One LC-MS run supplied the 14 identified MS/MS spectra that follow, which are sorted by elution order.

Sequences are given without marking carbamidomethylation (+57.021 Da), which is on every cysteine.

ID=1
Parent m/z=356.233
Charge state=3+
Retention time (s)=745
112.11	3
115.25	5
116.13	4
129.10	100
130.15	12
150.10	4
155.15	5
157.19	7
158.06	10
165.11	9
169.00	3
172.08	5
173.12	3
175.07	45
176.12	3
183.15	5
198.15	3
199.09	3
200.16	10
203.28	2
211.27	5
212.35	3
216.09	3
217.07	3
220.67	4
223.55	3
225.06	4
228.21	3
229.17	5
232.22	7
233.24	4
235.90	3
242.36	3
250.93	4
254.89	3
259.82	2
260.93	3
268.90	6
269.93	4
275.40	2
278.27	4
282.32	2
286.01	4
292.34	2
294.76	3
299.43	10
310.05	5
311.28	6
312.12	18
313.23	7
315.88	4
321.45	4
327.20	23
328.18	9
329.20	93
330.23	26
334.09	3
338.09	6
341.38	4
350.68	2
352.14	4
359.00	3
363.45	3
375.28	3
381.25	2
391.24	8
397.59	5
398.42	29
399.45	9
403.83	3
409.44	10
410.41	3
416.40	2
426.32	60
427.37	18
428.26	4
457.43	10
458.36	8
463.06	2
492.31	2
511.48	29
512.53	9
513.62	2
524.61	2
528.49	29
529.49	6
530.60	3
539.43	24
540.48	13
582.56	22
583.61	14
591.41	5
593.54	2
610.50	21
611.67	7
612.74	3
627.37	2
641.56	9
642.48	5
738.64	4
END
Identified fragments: y1 (175.07) | y2 (232.22) | y3 (329.20) | y3++ (165.11) | y4 (457.43) | y5 (528.49) | y6 (641.56) | b2 (228.21) | b3 (327.20) | b4 (426.32) | b5 (539.43) | b6 (610.50) | b7 (738.64) | y1-NH3 (158.06) | a1 (129.10) | a2 (200.16) | a3 (299.43) | b8-H2O++ or b4-NH3 (409.44) | b4 isotope (427.37) | y5 isotope (529.49) | b6 isotope (611.67) | y6 isotope (642.48)
Potential peptides:
1. RAVVLAKPGR [high]
Chemical formula: C47H87N17O11 | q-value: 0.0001 | Residues whose order the peaks leave open: R1-A2

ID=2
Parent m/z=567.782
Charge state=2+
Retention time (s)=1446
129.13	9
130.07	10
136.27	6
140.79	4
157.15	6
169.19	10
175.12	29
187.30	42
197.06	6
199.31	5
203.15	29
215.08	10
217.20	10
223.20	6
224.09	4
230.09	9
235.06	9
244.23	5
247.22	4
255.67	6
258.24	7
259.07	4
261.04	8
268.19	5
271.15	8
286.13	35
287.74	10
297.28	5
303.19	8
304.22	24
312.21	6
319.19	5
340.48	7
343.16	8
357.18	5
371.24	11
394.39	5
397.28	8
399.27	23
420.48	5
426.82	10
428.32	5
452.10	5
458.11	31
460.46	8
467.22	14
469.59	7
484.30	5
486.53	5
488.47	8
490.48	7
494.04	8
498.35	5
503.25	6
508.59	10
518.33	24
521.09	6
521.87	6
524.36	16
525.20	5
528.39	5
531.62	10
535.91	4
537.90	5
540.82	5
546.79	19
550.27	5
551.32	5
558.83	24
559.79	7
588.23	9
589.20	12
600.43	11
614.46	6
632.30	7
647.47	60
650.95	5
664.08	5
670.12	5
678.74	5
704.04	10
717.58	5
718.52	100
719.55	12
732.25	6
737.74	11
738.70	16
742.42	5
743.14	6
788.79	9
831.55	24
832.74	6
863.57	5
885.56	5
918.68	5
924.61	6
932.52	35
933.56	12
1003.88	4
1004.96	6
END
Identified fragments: y2 (303.19) | y4 (518.33) | y5 (647.47) | y6 (718.52) | y7 (831.55) | y8 (932.52) | b2 (203.15) | b3 (304.22) | b5 (488.47) | y1-H2O (157.15) | b3-H2O (286.13) | b4-H2O (399.27) | a2 or y1 (175.12) | prec-H2O++ (558.83) | y6 isotope (719.55) | y7 isotope (832.74) | y8 isotope (933.56)
Potential peptides:
1. MATLAENTQR [high]
Chemical formula: C45H79N15O17S | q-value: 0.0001 | Residues whose order the peaks leave open: M1-A2, N7-T8, Q9-R10

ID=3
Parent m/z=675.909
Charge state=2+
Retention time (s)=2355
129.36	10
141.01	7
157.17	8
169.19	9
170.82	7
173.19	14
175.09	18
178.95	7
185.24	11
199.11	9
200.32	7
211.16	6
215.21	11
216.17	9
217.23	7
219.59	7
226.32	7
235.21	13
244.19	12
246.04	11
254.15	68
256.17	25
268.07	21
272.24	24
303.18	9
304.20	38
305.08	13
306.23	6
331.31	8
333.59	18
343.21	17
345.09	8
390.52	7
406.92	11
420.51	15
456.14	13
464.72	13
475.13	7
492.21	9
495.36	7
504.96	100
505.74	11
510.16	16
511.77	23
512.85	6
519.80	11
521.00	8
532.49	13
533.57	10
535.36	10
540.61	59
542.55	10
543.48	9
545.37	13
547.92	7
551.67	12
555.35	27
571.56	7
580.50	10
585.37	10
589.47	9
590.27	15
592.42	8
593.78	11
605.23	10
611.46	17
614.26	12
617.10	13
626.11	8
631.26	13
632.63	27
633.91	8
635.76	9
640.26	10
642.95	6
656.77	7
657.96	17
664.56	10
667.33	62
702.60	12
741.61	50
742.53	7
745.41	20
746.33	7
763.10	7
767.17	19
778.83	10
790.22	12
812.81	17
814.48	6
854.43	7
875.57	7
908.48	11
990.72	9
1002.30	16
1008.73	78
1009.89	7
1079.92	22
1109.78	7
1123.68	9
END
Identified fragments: y1 (175.09) | y2 (304.20) | y4 (545.37) | y6 (741.61) | y7++ (406.92) | y9 (1008.73) | y9++ (504.96) | y10 (1079.92) | y10++ (540.61) | b2 (173.19) | b3 (272.24) | b4 (343.21) | y1-H2O (157.17) | y9-H2O (990.72) | b3-H2O (254.15) | b7-H2O (592.42) | a3 (244.19) | prec-H2O++ (667.33) | y6 isotope (742.53) | y9 isotope (1009.89)
Potential peptides:
1. ATVAPVAPVIKER [high]
Chemical formula: C61H107N17O17 | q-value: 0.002 | Residues whose order the peaks leave open: A1-T2, P5-V6, P8-V9, I10-K11

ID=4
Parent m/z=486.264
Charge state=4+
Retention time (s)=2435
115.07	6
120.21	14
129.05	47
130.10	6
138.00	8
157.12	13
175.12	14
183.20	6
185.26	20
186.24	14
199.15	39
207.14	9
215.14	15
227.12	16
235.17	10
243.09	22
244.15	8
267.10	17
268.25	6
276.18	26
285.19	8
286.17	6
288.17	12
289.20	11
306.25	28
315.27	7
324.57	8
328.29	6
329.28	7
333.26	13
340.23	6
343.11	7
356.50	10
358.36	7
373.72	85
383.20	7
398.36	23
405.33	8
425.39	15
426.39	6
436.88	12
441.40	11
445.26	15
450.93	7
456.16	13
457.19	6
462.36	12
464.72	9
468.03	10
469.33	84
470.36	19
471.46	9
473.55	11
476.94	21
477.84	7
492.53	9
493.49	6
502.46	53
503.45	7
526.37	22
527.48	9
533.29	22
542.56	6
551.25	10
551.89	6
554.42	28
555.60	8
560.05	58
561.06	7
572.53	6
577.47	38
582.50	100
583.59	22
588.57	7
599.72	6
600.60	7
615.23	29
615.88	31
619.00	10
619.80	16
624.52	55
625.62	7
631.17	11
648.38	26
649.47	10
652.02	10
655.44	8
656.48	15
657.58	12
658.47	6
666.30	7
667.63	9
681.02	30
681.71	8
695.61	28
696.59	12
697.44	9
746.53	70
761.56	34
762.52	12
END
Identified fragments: y1 (175.12) | y2 (276.18) | y3 (405.33) | y4 (533.29) | y5 (648.38) | y6 (761.56) | y9++ (502.46) | y10++ (560.05) | y10+++ (373.72) | y11++ (624.52) | y12++ (681.02) | b2 (285.19) | b3 (398.36) | b4 (469.33) | b5 (582.50) | b6 (695.61) | a1 (129.05) | b5 isotope (583.59) | y5 isotope (649.47) | b6 isotope (696.59) | y6 isotope (762.52)
Potential peptides:
1. RQIAILEDGGKIDQETR [high]
Chemical formula: C81H140N26O29 | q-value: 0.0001 | Residues whose order the peaks leave open: R1-Q2, G9-K11

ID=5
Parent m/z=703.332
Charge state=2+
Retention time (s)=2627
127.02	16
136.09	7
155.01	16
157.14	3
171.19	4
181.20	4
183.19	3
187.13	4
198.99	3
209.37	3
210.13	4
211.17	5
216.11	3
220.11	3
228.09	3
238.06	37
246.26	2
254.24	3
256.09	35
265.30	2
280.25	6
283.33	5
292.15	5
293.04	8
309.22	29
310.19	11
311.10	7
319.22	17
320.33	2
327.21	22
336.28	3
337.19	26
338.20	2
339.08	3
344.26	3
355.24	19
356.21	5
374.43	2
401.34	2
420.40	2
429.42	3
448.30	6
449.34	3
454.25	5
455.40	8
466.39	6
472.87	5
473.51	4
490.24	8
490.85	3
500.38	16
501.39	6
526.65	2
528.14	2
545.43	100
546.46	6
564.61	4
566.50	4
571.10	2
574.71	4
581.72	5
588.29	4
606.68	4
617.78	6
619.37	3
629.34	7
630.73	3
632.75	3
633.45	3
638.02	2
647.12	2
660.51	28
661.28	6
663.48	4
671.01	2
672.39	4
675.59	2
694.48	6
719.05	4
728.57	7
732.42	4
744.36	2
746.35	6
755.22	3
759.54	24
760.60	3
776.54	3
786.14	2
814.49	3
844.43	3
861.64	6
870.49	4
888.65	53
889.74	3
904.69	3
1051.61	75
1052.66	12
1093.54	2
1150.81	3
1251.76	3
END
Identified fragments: y3 (319.22) | y4 (448.30) | y5 (545.43) | y6 (660.51) | y7 (759.54) | y8 (888.65) | y9 (1051.61) | y10 (1150.81) | y11 (1251.76) | b2 (155.01) | b3 (256.09) | b4 (355.24) | b8 (861.64) | y8-H2O (870.49) | b3-H2O (238.06) | b4-H2O (337.19) | b5-H2O (500.38) | b6-H2O (629.34) | b7-H2O (728.57) | a2 (127.02) | a4 (327.21) | a5 (490.24) | imm Y (136.09) | b4 isotope (356.21) | b5-H2O isotope (501.39) | y5 isotope (546.46) | y7 isotope (760.60) | y8 isotope (889.74) | y9 isotope (1052.66)
Potential peptides:
1. GPTVYEVDPESGR [high]
Chemical formula: C60H92N16O23 | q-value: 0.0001 | Residues whose order the peaks leave open: G1-P2, S11-R13

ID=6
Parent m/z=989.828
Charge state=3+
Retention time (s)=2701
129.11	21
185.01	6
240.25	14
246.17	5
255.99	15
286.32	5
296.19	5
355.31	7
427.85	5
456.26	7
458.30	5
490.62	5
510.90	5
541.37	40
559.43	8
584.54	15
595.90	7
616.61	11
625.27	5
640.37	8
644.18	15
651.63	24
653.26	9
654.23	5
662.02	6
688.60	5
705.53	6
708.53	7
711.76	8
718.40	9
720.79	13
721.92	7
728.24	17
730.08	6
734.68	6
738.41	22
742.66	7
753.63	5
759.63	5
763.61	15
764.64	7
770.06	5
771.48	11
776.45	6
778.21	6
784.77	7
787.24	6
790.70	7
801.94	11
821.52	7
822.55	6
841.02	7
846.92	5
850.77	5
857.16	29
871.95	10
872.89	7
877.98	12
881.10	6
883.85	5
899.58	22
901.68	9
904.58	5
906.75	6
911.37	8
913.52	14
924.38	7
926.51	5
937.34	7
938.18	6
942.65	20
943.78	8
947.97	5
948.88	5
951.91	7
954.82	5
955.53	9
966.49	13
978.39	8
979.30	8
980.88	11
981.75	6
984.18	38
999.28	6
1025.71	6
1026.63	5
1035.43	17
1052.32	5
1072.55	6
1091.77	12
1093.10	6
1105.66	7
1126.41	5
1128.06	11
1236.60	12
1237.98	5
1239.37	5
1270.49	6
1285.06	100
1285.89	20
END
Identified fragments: y14++ (720.79) | y15++ (778.21) | y16++ (821.52) | y20++ (1035.43) | y22++ (1128.06) | y24++ (1236.60) | y25++ (1285.06) | y25+++ (857.16) | y28+++ (966.49) | b6 (584.54) | b9 (899.58) | y3-NH3 (286.32) | a10 or y27+++ (942.65) | prec-H2O+++ (984.18)
Potential peptides:
1. AAEKPSEADAKVESDAAEAAREPVLEAGR [fairly high]
Chemical formula: C123H203N37O48 | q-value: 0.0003 | Residues whose order the peaks leave open: A2-K4, A8-D9, A10-E13, A16-R29

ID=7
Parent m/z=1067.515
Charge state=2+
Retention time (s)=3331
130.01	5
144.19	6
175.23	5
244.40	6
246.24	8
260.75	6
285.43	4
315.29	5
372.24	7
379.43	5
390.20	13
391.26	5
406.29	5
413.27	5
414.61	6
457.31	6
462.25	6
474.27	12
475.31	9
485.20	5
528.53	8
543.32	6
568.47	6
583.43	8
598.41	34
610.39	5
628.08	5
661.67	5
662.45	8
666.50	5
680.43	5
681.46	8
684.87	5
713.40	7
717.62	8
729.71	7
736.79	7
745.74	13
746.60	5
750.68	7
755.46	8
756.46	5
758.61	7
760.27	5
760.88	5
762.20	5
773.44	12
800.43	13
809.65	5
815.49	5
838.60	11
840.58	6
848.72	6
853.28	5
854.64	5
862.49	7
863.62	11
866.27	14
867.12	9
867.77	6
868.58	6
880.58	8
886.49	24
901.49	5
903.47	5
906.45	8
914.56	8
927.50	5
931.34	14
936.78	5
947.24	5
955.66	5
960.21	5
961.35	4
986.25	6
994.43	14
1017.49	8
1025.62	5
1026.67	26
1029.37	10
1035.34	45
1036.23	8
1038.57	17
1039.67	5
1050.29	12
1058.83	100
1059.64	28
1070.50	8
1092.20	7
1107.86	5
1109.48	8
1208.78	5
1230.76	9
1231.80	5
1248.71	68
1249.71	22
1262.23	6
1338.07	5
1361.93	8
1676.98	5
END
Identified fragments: y1 (175.23) | y4 (390.20) | y6 (598.41) | y7 (713.40) | y8 (800.43) | y9 (901.49) | y10 (1038.57) | y12 (1248.71) | y13 (1361.93) | y13++ (681.46) | y14++ (745.74) | y15++ (838.60) | y17++ (931.34) | b6 (773.44) | b7 (886.49) | y3-H2O (315.29) | y4-H2O (372.24) | y12-H2O (1230.76) | b6-H2O (755.46) | b7-H2O (868.58) | a8 (955.66) | y2 or a2 (246.24) | prec-H2O++ (1058.83) | y4 isotope (391.26) | y10 isotope (1039.67) | y12-H2O isotope (1231.80) | y12 isotope (1249.71)
Potential peptides:
1. SWQGWQIPIHTSDAHGSAR [high]
Chemical formula: C94H136N30O28 | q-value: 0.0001 | Residues whose order the peaks leave open: S1-W2, Q3-G4, P8-I9, A14-H15, G16-A18

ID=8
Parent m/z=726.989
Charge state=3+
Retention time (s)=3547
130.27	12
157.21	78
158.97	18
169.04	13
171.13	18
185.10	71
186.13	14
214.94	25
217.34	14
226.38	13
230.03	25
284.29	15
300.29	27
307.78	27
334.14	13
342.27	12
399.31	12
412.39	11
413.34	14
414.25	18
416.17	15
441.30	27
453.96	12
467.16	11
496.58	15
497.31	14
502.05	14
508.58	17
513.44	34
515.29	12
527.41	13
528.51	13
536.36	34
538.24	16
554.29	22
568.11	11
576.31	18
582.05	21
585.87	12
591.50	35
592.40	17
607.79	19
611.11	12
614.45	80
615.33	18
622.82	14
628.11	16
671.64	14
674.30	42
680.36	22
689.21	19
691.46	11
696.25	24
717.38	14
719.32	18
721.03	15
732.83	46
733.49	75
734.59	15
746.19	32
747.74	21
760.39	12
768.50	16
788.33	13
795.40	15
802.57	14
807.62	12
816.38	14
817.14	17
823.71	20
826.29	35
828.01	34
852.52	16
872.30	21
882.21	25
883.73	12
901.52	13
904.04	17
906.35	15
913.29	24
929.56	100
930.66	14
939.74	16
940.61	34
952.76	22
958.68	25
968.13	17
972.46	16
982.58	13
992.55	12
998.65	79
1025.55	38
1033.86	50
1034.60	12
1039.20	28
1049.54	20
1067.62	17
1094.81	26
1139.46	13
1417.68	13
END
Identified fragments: y5 (614.45) | y5++ (307.78) | y8 (929.56) | y10++ (591.50) | y12++ (732.83) | y13++ (768.50) | y14++ (826.29) | y15++ (883.73) | y16++ (940.61) | y18++ (1033.86) | b2 (185.10) | b3 (300.29) | b4 (414.25) | b12++ (674.30) | b8-NH3 (795.40) | a2 or y1-H2O (157.21) | y5 isotope (615.33) | y8 isotope (930.66)
Potential peptides:
1. LADNDDAPWHDPSMPINDR [high]
Chemical formula: C92H135N27O33S | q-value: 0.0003 | Residues whose order the peaks leave open: P8-W9, H10-D11, S13-M14, P15-R19

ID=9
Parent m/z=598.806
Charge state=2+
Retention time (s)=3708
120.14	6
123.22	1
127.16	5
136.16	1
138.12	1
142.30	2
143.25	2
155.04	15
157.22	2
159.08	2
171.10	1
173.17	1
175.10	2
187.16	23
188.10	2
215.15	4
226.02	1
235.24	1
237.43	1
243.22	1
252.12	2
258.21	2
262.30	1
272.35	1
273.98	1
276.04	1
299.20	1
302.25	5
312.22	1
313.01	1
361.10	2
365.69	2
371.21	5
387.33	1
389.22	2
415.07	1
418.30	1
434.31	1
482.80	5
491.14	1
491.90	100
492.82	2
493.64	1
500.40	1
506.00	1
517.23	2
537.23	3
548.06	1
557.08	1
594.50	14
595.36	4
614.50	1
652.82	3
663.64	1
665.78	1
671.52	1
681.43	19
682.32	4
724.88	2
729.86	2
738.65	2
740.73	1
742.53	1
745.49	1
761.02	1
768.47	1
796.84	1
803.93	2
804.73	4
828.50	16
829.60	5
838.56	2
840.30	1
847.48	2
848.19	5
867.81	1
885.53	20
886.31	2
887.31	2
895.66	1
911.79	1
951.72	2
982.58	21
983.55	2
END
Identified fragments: y4 (537.23) | y5 (594.50) | y6 (681.43) | y7 (828.50) | y8 (885.53) | y9 (982.58) | y9++ (491.90) | b2 (215.15) | y9-H2O++ (482.80) | a2 (187.16) | imm F (120.14) | y5 isotope (595.36) | y6 isotope (682.32) | y7 isotope (829.60) | y9 isotope (983.55)
Potential peptides:
1. TIPGFSGFNTR [high]
Chemical formula: C54H81N15O16 | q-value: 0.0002 | Residues whose order the peaks leave open: T1-I2, F8-R11

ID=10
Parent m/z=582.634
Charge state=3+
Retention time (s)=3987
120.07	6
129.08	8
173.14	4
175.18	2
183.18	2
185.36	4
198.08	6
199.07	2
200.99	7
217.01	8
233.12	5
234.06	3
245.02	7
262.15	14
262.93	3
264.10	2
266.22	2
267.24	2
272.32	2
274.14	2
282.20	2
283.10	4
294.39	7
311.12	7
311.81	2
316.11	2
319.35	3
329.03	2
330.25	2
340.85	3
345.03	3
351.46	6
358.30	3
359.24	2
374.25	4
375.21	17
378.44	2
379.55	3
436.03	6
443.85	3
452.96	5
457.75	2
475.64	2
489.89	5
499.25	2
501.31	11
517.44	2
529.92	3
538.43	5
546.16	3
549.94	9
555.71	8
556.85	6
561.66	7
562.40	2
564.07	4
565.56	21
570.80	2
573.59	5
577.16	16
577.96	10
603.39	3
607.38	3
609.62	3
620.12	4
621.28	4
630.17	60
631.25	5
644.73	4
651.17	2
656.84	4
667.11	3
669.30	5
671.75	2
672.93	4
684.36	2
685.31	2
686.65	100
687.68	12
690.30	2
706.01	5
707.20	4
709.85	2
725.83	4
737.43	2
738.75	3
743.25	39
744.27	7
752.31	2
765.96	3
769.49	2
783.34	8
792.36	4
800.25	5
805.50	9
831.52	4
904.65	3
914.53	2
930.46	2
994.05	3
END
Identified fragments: y1 (175.18) | y5 (603.39) | y8++ (501.31) | y9++ (565.56) | y10++ (630.17) | y11++ (686.65) | y12++ (743.25) | b2 (262.15) | b3 (375.21) | a1 (120.07)
Potential peptides:
1. M[+15.9949]NIIEQLEREEVAR [high]
Chemical formula: C72H124N22O26S | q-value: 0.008 | Residues whose order the peaks leave open: M1-N2, L7-R9, E10-A13

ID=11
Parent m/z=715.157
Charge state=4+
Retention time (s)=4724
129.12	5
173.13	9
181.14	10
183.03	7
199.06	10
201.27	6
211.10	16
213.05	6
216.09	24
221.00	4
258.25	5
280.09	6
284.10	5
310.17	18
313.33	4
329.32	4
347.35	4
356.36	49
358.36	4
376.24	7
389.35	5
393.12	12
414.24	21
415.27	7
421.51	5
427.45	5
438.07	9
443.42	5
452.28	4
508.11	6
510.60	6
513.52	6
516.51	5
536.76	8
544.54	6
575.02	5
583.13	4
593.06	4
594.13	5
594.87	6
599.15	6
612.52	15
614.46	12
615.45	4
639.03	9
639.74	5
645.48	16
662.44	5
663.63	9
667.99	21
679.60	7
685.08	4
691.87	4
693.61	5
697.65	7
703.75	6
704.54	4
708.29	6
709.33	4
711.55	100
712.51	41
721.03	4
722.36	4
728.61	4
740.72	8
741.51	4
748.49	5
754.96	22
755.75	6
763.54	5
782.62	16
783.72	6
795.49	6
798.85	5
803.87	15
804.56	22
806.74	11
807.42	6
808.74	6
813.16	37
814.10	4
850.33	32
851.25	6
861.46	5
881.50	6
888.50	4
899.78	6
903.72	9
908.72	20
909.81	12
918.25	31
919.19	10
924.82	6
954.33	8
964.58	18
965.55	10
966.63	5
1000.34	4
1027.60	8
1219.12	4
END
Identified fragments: y4 (414.24) | y5 (513.52) | y6 (614.46) | y7 (711.55) | y7++ (356.36) | y8 (782.62) | b2 (201.27) | b3 (258.25) | b15++ (763.54) | b16++ (813.16) | b18++ (918.25) | a2 (173.13) | y4 isotope (415.27) | y6 isotope (615.45) | y7 isotope (712.51) | y8 isotope (783.72)
Potential peptides:
1. SLGYVAQNRPGPAITVPLVAAAPTVPAAR [high]
Chemical formula: C129H213N37O36 | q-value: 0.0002 | Residues whose order the peaks leave open: S1-L2, Y4-T15, P17-L18, V19-A21, P26-R29

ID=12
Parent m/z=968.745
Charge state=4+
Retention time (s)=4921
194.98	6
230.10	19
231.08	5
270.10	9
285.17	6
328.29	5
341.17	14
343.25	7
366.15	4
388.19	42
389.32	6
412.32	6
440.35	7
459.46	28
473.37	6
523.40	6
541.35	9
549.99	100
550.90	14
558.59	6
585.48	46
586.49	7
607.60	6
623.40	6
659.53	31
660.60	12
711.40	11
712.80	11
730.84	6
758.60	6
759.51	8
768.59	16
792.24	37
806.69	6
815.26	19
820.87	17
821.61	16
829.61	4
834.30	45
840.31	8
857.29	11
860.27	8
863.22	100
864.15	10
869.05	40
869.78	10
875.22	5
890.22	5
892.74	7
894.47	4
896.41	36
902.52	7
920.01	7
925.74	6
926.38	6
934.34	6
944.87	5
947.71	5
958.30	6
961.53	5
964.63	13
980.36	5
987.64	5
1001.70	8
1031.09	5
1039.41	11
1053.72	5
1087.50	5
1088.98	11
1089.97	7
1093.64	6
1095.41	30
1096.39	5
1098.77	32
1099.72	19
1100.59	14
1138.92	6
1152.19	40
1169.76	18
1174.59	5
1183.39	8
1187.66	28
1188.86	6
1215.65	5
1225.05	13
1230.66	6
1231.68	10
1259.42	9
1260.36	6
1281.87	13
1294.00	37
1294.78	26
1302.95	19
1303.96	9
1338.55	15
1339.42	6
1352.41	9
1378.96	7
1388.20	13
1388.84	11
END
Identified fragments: y4 (388.19) | y5 (459.46) | y6 (558.59) | y7 (659.53) | y8 (758.60) | y9 (829.61) | y11 (1001.70) | y12 (1098.77) | y12++ (549.99) | y13 (1169.76) | y13++ (585.48) | y26++ (1225.05) | b3 (328.29) | b19++ (1095.41) | b22++ (1230.66) | b23++ (1259.42) | b24++ (1302.95) | b24+++ (869.05) | b25++ (1352.41) | y6-NH3 (541.35) | b24-H2O++ (1294.00) | prec-H2O++++ (964.63) | y4 isotope (389.32) | y7 isotope (660.60) | y12 isotope (1099.72)
Potential peptides:
1. MPVQWVNRPNSDFRGFSGLIASGSVAPGDAVTVAPSGK [high]
Chemical formula: C171H267N49O52S | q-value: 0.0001 | Residues whose order the peaks leave open: M1-V3, Q4-D12, F13-L19, I20-S22, G28-D29, P35-K38

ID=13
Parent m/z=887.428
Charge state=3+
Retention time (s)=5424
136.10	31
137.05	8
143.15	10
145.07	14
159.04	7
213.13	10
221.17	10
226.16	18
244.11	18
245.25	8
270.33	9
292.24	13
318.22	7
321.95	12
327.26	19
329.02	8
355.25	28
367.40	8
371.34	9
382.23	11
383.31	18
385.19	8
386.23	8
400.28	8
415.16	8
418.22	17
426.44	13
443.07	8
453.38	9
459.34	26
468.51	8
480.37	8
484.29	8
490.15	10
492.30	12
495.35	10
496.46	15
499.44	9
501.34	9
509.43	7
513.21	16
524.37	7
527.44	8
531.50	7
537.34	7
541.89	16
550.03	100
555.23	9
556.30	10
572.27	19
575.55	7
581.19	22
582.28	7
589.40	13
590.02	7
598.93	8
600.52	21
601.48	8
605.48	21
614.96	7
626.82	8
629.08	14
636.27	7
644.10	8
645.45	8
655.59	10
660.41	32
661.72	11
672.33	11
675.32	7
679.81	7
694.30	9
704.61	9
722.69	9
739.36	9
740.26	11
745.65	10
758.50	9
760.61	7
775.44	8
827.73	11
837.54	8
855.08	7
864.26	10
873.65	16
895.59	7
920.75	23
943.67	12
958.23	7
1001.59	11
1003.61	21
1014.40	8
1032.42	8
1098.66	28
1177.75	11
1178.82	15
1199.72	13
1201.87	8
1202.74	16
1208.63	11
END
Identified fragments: y3 (453.38) | y4 (524.37) | y5 (581.19) | y8 (1001.59) | y9 (1098.66) | y9++ (550.03) | y10 (1199.72) | y10++ (600.52) | b2 (145.07) | b5 (418.22) | b7 (645.45) | b8 (758.50) | b5-H2O (400.28) | b6-H2O (513.21) | imm Y (136.10) | y5 isotope (582.28)
Potential peptides:
1. SGATTINLPDTVGYATPQEYGAMFR [high]
Chemical formula: C117H178N30O39S | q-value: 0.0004 | Residues whose order the peaks leave open: S1-G2, A3-T5, I6-N7, P9-A15, Q18-Y20, M23-R25

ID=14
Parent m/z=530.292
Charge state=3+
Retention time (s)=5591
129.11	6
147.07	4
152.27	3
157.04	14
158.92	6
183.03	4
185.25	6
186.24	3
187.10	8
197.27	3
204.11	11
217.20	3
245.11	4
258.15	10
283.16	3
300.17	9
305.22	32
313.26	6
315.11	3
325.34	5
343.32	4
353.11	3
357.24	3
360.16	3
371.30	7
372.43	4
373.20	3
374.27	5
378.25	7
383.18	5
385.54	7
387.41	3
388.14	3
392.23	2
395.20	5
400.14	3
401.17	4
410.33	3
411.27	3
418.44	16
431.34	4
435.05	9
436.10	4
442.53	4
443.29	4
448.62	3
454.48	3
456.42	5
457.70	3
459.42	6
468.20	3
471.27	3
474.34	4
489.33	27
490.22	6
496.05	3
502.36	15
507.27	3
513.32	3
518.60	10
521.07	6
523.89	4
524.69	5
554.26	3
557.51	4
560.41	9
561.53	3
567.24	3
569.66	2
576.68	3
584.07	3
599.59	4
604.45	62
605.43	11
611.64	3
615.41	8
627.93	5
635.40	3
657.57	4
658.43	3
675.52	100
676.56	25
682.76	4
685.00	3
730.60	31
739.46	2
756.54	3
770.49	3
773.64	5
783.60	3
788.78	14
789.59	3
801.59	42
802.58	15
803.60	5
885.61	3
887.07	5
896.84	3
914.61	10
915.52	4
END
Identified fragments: y2 (204.11) | y3 (305.22) | y4 (418.44) | y5 (489.33) | y6 (604.45) | y7 (675.52) | y8 (788.78) | b3 (371.30) | b4 (502.36) | b5 (615.41) | b6 (730.60) | b7 (801.59) | b8 (914.61) | y2-NH3 (187.10) | y5 isotope (490.22) | y6 isotope (605.43) | y7 isotope (676.56) | y8 isotope (789.59) | b7 isotope (802.58) | b8 isotope (915.52)
Potential peptides:
1. KIEMLDALADALTGK [high]
Chemical formula: C69H121N17O23S | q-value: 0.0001 | Residues whose order the peaks leave open: K1-E3, G14-K15

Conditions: The sample material stems from Methylorubrum extorquens PA1. The sample: strain: PA1; material: bacterial cells. Cleaved with trypsin. Instrument: Orbitrap Fusion; fragmentation: HCD. Low-resolution MS/MS; allow 0.5 m/z on fragment masses.